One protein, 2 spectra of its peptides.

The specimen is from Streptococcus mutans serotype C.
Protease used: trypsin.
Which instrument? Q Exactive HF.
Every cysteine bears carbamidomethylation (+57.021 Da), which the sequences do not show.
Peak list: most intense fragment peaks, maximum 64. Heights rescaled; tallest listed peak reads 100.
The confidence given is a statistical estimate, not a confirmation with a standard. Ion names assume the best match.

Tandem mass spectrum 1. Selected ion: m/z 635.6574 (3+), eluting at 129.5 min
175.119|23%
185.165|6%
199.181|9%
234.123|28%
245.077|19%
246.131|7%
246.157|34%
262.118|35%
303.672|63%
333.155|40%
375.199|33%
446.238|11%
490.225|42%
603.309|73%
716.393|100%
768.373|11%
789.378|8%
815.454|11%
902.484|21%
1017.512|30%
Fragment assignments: y6 716.39, y5 603.31, y4 490.23, b3 333.16, b2 262.12, y2 246.16, y3 375.20, y9 1017.51, a2 234.12, y1 175.12, y8 902.48, int DE 245.08, b4 446.24, y7 815.45, b7 789.38
Sequences that fit:
1) NFALVDEVDSVLIDEAR (firm)

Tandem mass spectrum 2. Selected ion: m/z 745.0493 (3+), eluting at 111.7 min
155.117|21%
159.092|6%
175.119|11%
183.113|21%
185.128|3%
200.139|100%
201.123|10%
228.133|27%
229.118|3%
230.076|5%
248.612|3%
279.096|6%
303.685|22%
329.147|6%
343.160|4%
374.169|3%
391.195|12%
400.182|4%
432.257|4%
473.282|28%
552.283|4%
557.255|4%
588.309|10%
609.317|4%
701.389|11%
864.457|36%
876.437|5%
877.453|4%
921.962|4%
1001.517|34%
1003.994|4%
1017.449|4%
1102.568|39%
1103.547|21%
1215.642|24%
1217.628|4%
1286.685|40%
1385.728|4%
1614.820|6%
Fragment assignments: a2 200.14, y11 1286.69, y9 1102.57, y7 864.46, y8 1001.52, y4 473.28, b2 228.13, y10 1215.64, b3 391.20, y6 701.39, y1 175.12, y5 588.31, int DI-CO 201.12, int DNV 329.15, int YD 279.10, y14 1614.82, int DN 230.08, y16²⁺ 921.96, int DNVA 400.18, int IDN 343.16, b3-NH3 374.17, int AL 185.13, int DI 229.12
Sequences that fit:
1) NLYDIDNVALTHYIDNALR (firm)

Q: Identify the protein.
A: Protein translocase subunit SecA (secA, Q8DSF0).

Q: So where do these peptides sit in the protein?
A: NFALVDEVDSVLIDEAR (202-218), NLYDIDNVALTHYIDNALR (277-295).

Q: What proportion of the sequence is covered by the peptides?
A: They cover 4% of the protein, 36 of its 839 residues.